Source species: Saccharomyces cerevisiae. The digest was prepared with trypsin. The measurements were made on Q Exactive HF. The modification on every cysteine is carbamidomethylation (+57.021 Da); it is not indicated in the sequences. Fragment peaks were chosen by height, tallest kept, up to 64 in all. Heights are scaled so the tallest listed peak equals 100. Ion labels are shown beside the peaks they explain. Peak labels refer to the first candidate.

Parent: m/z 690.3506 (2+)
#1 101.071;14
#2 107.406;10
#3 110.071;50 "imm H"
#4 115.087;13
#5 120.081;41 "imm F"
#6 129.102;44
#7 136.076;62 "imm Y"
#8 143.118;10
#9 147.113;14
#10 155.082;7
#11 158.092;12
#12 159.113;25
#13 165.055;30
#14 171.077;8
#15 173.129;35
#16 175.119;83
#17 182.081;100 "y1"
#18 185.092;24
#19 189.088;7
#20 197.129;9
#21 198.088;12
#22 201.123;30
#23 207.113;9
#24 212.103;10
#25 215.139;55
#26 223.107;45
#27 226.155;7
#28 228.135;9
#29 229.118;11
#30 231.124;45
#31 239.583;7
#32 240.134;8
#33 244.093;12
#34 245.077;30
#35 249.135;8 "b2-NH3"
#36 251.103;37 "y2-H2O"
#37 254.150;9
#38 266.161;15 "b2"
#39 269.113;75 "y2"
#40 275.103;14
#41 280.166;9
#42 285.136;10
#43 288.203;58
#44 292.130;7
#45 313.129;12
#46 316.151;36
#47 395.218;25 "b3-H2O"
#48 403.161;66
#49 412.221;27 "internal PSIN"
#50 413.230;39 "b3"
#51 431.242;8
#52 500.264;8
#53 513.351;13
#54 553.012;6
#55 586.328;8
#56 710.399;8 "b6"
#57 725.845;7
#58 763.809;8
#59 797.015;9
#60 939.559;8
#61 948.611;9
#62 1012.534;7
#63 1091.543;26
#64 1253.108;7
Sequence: KHFPSINTSVSY
Posterior probability: 99%
PTMs: none; Elemental formula: C63H94N16O19; Calculated monoisotopic mass: 1378.6881 Da; Mass error: -1.1 ppm; Share of listed intensity explained: 33%; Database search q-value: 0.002; Taxon: Saccharomyces cerevisiae; Neutral mass: 1378.687 Da; Peptide ends: one end was not made by the enzyme; Residues the ladder does not order: K1-H2, P4-I6, N7-V10